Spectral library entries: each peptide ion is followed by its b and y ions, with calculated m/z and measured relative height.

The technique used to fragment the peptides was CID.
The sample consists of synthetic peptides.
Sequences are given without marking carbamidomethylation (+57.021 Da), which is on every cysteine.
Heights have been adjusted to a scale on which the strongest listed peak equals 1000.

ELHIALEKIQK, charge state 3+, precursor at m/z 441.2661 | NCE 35
138.089 = 2 [y(2)^2+];
147.113 = 75 [y(1)];
243.134 = 76 [b(2)];
258.679 = 115 [y(4)^2+];
275.171 = 22 [y(2)];
323.200 = 48 [y(5)^2+];
339.203 = 20 [b(6)^2+];
379.742 = 132 [y(6)^2+];
380.193 = 132 [b(3)];
388.255 = 85 [y(3)];
403.724 = 17 [b(7)^2+];
415.261 = 470 [y(7)^2+];
467.771 = 15 [b(8)^2+];
471.803 = 623 [y(8)^2+];
493.277 = 24 [b(4)];
516.350 = 58 [y(4)];
524.313 = 47 [b(9)^2+];
540.332 = 1000 [y(9)^2+];
564.314 = 9 [b(5)];
588.343 = 448 [b(10)^2+];
596.874 = 35 [y(10)^2+];
645.393 = 48 [y(5)];
677.398 = 23 [b(6)];
758.477 = 18 [y(6)];
806.441 = 44 [b(7)];
829.514 = 29 [y(7)];
934.536 = 5 [b(8)];
942.598 = 2 [y(8)];
1047.620 = 5 [b(9)];
1079.657 = 3 [y(9)]

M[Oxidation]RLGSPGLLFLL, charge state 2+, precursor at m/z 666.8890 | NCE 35
245.186 = 56 [y(2)];
304.144 = 9 [b(2)];
358.181 = 1 [b(7)^2+];
392.254 = 57 [y(3)];
414.723 = 6 [b(8)^2+];
417.228 = 12 [b(3)];
471.266 = 115 [b(9)^2+];
474.249 = 14 [b(4)];
505.338 = 41 [y(4)];
544.800 = 564 [b(10)^2+];
561.281 = 136 [b(5)];
593.371 = 12 [y(11)^2+];
601.342 = 1000 [b(11)^2+];
618.422 = 6 [y(5)];
658.334 = 17 [b(6)];
675.444 = 3 [y(6)];
715.356 = 7 [b(7)];
772.497 = 114 [y(7)];
828.440 = 82 [b(8)];
859.529 = 12 [y(8)];
916.550 = 8 [y(9)];
941.524 = 188 [b(9)];
1029.634 = 10 [y(10)];
1088.592 = 146 [b(10)];
1185.735 = 2 [y(11)];
1201.676 = 4 [b(11)]

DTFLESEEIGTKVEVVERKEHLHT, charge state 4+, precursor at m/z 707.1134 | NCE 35
217.082 = 13 [b(2)];
254.137 = 1 [y(4)^2+];
255.473 = 1 [y(6)^3+];
257.124 = 2 [y(2)];
307.507 = 1 [y(7)^3+];
318.659 = 16 [y(5)^2+];
350.521 = 1 [y(8)^3+];
364.150 = 31 [b(3)];
370.208 = 3 [y(3)];
383.544 = 1 [y(9)^3+];
416.567 = 2 [y(10)^3+];
459.581 = 8 [y(11)^3+];
460.757 = 3 [y(7)^2+];
477.234 = 25 [b(4)];
492.604 = 2 [y(12)^3+];
507.267 = 3 [y(4)];
525.278 = 2 [y(8)^2+];
574.812 = 3 [y(9)^2+];
587.992 = 21 [y(15)^3+];
606.277 = 23 [b(5)];
624.346 = 12 [y(10)^2+];
625.686 = 24 [y(16)^3+];
636.310 = 3 [y(5)];
688.868 = 13 [y(11)^2+];
693.309 = 7 [b(6)];
711.715 = 26 [y(18)^3+];
730.714 = 1 [b(19)^3+];
773.729 = 3 [b(20)^3+];
789.880 = 5 [b(14)^2+];
802.449 = 3 [y(13)^2+];
819.415 = 2 [b(21)^3+];
822.352 = 1000 [b(7)];
839.415 = 2 [b(15)^2+];
857.110 = 4 [b(22)^3+];
881.484 = 8 [y(15)^2+];
902.796 = 14 [b(23)^3+];
920.506 = 1 [y(7)];
938.026 = 11 [y(16)^2+];
951.394 = 7 [b(8)];
953.470 = 3 [b(17)^2+];
1002.547 = 7 [y(17)^2+];
1031.521 = 1 [b(18)^2+];
1049.549 = 1 [y(8)];
1064.478 = 4 [b(9)];
1067.069 = 2 [y(18)^2+];
1095.568 = 1 [b(19)^2+];
1110.585 = 5 [y(19)^2+];
1121.500 = 2 [b(10)];
1148.617 = 1 [y(9)];
1160.089 = 1 [b(20)^2+];
1175.106 = 1 [y(20)^2+];
1222.547 = 2 [b(11)];
1228.619 = 1 [b(21)^2+];
1231.648 = 1 [y(21)^2+];
1247.686 = 1 [y(10)];
1305.182 = 1 [y(22)^2+];
1350.642 = 1 [b(12)];
1353.690 = 1 [b(23)^2+];
1355.706 = 1 [y(23)^2+];
1449.711 = 1 [b(13)];
1578.753 = 1 [b(14)];
1677.822 = 1 [b(15)]